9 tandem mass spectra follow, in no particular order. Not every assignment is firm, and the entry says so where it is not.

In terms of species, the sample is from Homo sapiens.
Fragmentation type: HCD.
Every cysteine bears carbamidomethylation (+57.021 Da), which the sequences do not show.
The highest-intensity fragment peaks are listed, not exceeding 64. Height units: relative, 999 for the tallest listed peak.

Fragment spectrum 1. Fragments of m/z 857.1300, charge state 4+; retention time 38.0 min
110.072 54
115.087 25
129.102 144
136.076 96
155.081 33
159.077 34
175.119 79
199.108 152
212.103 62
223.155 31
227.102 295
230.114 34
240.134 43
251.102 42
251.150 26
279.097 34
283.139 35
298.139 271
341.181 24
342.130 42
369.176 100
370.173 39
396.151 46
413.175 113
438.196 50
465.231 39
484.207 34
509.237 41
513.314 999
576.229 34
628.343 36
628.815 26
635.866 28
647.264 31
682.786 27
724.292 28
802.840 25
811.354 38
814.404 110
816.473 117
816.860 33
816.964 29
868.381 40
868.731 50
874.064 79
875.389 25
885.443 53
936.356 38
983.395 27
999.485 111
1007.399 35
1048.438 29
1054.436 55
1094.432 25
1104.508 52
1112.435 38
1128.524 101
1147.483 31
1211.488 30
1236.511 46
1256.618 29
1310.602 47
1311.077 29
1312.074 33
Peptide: YDPEAASAPGSGN(deam)PCHEASAAQKENAGEDPGLAR (confidence 0.70); else YDPEAASAPGSGNPCHEASAAQKENAGEDPGLAR via the M+1 peak (confidence 0.20); else another sequence or form (confidence 0.10)
Source protein: Dermcidin (DCD, P81605)
Matched peaks, assuming the first:
110.072  immonium H
136.076  immonium Y
155.081  PG internal
159.077  AS internal
175.119  y1
199.108  PE-CO internal
212.103  AAS-H2O internal
227.102  PE internal
230.114  AAS internal
251.102  a2
279.097  b2
298.139  PEA internal
342.130  DPE internal
369.176  PEAA internal
513.314  y5
576.229  b5
628.343  y6
628.815  y12 2+
647.264  b6
814.404  y8
885.443  y9
999.485  y10
1104.508  y21 2+
1128.524  y11
1256.618  y12
1311.077  y26 2+

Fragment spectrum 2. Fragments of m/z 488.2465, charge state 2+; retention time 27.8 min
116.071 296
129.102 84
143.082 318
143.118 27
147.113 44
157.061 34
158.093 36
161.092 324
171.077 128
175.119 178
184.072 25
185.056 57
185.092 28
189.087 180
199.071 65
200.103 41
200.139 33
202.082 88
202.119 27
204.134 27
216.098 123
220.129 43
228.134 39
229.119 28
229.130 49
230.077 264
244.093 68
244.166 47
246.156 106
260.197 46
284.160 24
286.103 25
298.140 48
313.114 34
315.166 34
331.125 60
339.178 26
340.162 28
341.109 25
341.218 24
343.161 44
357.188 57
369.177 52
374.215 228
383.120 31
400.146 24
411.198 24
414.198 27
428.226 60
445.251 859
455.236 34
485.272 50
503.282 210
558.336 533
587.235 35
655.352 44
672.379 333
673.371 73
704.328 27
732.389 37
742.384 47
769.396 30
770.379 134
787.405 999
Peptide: STN(deam)NIAQAR (confidence 0.95)
Theoretical neutral mass: 974.4781 Da
Source protein: Guanine nucleotide-binding protein G(I)/G(S)/G(O) subunit gamma-12 (GNG12, Q9UBI6)
Matched peaks:
158.093  y1-NH3
161.092  a2
171.077  b2-H2O
175.119  y1
189.087  b2
200.103  AQ internal
200.139  NI-CO internal
202.082  N(deam)N-CO internal
228.134  NI internal
229.130  y2-NH3
230.077  N(deam)N internal
246.156  y2
286.103  b3-H2O
313.114  TN(deam)N-H2O internal
331.125  TN(deam)N internal
343.161  N(deam)NI internal
357.188  y3-NH3
374.215  y3
400.146  b4-H2O
414.198  N(deam)NIA internal
428.226  y4-NH3
445.251  y4
558.336  y5
655.352  y6-NH3
672.379  y6
770.379  y7-NH3
787.405  y7

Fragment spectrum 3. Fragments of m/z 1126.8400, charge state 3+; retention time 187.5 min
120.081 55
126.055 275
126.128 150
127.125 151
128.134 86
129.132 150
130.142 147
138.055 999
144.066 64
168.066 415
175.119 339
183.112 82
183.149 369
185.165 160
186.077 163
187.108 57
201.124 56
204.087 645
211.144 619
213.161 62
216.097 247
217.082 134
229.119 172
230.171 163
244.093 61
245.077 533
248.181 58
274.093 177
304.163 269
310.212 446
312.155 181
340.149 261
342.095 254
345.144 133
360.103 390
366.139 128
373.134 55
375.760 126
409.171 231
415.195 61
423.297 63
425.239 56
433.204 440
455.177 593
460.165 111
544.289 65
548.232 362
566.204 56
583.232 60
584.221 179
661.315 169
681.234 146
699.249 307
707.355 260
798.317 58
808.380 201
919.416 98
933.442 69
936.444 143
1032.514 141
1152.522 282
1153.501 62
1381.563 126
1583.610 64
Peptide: QDLDEDVSQEDVPLVISDGGDSEQFIDEER (confidence 0.90)
Theoretical neutral mass: 3377.4907 Da
Source protein: Salivary acidic proline-rich phosphoprotein 1/2 (PRH1, P02810)
Matched peaks:
120.081  immonium F
175.119  y1
216.097  a2
244.093  b2
304.163  y2
310.212  VPL internal
312.155  DVP internal
340.149  b3-NH3
342.095  DED-H2O internal
345.144  SQE internal
360.103  DED internal
373.134  QED internal
415.195  y3-H2O
423.297  PLVI internal
425.239  DVPL internal
433.204  y3
455.177  b4-NH3
460.165  SQED internal
548.232  y4
583.232  b5-H2O
584.221  b5-NH3
661.315  y5
699.249  b6-NH3
798.317  b7-NH3
808.380  y6
919.416  y7-NH3
936.444  y7
1152.522  y9

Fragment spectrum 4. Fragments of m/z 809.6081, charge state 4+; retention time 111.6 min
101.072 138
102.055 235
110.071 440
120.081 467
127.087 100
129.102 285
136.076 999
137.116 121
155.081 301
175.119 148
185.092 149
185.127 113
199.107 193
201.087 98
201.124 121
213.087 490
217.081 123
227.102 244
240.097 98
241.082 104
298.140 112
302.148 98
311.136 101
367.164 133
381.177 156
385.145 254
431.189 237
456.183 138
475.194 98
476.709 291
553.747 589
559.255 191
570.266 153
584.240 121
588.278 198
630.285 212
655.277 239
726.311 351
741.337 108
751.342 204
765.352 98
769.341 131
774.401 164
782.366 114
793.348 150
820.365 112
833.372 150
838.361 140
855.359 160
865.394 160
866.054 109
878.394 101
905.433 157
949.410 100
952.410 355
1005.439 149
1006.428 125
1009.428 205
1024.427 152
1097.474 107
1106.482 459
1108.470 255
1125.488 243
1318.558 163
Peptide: YSHSLYSEGTPGFEQAYPDPGPEAAQAHGGD (confidence 0.99)
Theoretical neutral mass: 3234.3803 Da
Source protein: Lysyl oxidase homolog 1 (LOXL1, Q08397)
Matched peaks:
101.072  immonium Q
102.055  immonium E
110.071  immonium H
120.081  immonium F
127.087  PG-CO internal
136.076  immonium Y
155.081  PG internal
185.092  PD-CO internal
199.107  TP internal
201.087  EA internal
201.124  SL internal
213.087  PD internal
217.081  SE internal
227.102  PE internal
298.140  PEA internal
302.148  PGF internal
367.164  b6-H2O 2+
381.177  PGPE internal
385.145  y4
431.189  PGFE internal
456.183  y5
475.194  b4
476.709  y10 2+
553.747  y12 2+
570.266  b5-H2O
584.240  y6
588.278  b5
630.285  PGFEQA internal
655.277  y7
726.311  y8
751.342  b6
769.341  b14-H2O 2+
820.365  b7-H2O
833.372  b15-H2O 2+
838.361  b7
855.359  y9
949.410  b8-H2O
952.410  y10
1006.428  b9-H2O
1009.428  y11
1024.427  b9
1097.474  y22-H2O 2+
1106.482  y12
1125.488  b10
1318.558  y14

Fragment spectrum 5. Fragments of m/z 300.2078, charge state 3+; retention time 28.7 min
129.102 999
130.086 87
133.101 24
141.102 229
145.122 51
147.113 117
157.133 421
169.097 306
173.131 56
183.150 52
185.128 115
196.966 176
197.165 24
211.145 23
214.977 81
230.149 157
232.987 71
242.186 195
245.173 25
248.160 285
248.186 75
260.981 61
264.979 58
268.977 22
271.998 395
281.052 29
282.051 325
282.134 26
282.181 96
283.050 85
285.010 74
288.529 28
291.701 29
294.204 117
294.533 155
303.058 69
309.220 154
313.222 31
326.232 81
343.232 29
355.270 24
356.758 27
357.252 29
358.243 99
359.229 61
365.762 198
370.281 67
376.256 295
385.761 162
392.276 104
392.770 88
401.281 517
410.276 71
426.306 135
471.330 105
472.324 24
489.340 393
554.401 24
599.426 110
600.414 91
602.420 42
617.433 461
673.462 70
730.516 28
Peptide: PALKIKTK (confidence 0.99)
Theoretical neutral mass: 897.6011 Da
Source protein: Hepatocyte growth factor (HGF, P14210)
Matched peaks:
129.102  y1-H2O
130.086  y1-NH3
141.102  a2
147.113  y1
157.133  AL-CO internal
169.097  b2
185.128  AL internal
230.149  y2-H2O
242.186  LK internal
245.173  y4 2+
248.160  y2
282.181  b3
294.204  p-H2O 3+
294.533  p-NH3 3+
309.220  y5 2+
313.222  ALK internal
326.232  b6 2+
343.232  IKT internal
355.270  LKI internal
356.758  y6-H2O 2+
357.252  y6-NH3 2+
358.243  y3-H2O
359.229  y3-NH3
365.762  y6 2+
370.281  KIK internal
376.256  y3
392.276  y7-H2O 2+
392.770  y7-NH3 2+
401.281  y7 2+
410.276  b4
426.306  ALKI internal
471.330  y4-H2O
489.340  y4
599.426  y5-H2O
617.433  y5
730.516  y6

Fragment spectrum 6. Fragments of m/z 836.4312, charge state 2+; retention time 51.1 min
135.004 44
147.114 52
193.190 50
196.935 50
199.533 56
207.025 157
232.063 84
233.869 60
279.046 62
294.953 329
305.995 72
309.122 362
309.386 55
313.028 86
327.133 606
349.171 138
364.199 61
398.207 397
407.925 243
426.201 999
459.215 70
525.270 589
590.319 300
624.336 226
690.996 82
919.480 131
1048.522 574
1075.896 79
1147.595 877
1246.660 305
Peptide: (pyro)-QSQVVVEESILQSDK (confidence 0.99)
Theoretical neutral mass: 1670.8363 Da
Source protein: Guanylate-binding protein 4 (GBP4, Q96PP9)
Matched peaks:
147.114  y1
309.122  b3-H2O
327.133  b3
349.171  y3
398.207  a4
426.201  b4
459.215  EESI internal
525.270  b5
590.319  y5
624.336  b6
919.480  y8
1048.522  y9
1147.595  y10
1246.660  y11

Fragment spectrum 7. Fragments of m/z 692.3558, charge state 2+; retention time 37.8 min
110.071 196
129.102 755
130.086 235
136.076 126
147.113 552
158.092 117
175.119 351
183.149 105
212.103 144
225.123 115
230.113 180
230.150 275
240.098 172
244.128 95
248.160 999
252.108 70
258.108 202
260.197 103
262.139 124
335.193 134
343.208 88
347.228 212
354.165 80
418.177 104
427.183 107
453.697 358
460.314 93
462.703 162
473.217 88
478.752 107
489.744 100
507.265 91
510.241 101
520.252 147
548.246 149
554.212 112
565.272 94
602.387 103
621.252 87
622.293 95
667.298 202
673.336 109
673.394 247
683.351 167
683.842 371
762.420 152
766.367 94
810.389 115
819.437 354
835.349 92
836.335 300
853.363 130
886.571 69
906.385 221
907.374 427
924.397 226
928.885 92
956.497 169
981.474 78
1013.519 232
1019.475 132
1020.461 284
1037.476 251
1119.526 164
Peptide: QELGHGCAALVTK (confidence 0.99)
Theoretical neutral mass: 1382.6976 Da
Source protein: Talin-1 (TLN1, Q9Y490)
Matched peaks:
110.071  immonium H
129.102  y1-H2O
130.086  y1-NH3
147.113  y1
230.113  a2
230.150  y2-H2O
240.098  b2-H2O
248.160  y2
252.108  GHG internal
258.108  b2
347.228  y3
354.165  b3-NH3
418.177  b8-H2O 2+
427.183  b8 2+
453.697  b9-H2O 2+
460.314  y4
462.703  b9 2+
478.752  y9 2+
507.265  y10 2+
510.241  b10-H2O 2+
548.246  b5-NH3
565.272  b5
602.387  y6
622.293  b6
683.351  p-H2O 2+
683.842  p-NH3 2+
762.420  y7
819.437  y8
835.349  b8-H2O
836.335  b8-NH3
853.363  b8
906.385  b9-H2O
907.374  b9-NH3
924.397  b9
956.497  y9
1013.519  y10
1019.475  b10-H2O
1020.461  b10-NH3
1037.476  b10
1119.526  b11-NH3

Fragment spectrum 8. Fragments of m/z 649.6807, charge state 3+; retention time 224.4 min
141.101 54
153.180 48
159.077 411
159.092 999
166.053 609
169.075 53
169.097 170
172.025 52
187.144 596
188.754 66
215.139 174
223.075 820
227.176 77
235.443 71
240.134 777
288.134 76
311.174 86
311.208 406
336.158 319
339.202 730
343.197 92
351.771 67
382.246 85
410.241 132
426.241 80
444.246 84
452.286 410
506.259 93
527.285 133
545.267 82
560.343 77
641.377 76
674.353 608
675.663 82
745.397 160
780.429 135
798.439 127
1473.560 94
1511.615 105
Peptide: TLQTTISAVTWAPAAVLGM(ox) (confidence 0.99)
Theoretical neutral mass: 1946.0183 Da
Source protein: Perilipin-1 (PLIN1, O60240)
Matched peaks:
141.101  AP-CO internal
159.077  y2-CH4SO
159.092  immonium W
166.053  y1
169.097  AP internal
187.144  a2
215.139  b2
223.075  y2
240.134  APA internal
288.134  TW internal
311.174  APAA internal
336.158  y3
339.202  PAAV internal
343.197  b3
444.246  b4
452.286  PAAVL internal
506.259  y5
527.285  b5-H2O
674.353  y7
798.439  b8-H2O

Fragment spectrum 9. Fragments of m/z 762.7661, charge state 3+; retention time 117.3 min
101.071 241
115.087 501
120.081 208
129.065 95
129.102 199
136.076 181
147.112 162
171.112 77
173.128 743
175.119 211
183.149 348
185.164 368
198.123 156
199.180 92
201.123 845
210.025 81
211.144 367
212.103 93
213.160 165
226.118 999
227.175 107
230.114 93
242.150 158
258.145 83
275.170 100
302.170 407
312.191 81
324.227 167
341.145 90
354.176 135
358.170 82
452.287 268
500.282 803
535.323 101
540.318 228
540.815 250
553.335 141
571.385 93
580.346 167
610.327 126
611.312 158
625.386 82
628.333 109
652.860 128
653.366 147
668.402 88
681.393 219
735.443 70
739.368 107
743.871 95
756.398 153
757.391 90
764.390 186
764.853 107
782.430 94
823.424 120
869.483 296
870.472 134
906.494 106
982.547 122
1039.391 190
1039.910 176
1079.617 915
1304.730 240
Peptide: SITPLLQTQPQPLLQQPQQK (confidence 0.99)
Theoretical neutral mass: 2285.2743 Da
Source protein: Cell division cycle and apoptosis regulator protein 1 (CCAR1, Q8IX12)
Matched peaks:
101.071  immonium Q
129.102  y1-H2O
147.112  y1
173.128  a2
183.149  PL-CO internal
198.123  QP-CO internal
199.180  LL-CO internal
201.123  b2
211.144  PL internal
212.103  QT-H2O internal
226.118  QP internal
227.175  LL internal
230.114  QT internal
242.150  LQ internal
258.145  y2-NH3
275.170  y2
302.170  b3
312.191  ITP internal
324.227  PLL internal
354.176  QPQ internal
358.170  QTQ internal
452.287  PLLQ internal
500.282  y4
540.318  y9 2+
540.815  y9 2+ iso1
553.335  PLLQT internal
580.346  PLLQQ internal
611.312  y5-NH3
625.386  b6
628.333  y5
652.860  y11 2+
653.366  y11 2+ iso1
681.393  PLLQTQ internal
735.443  b7-H2O
739.368  y6-NH3
756.398  y6
869.483  y7
982.547  b9
1079.617  b10
1304.730  b12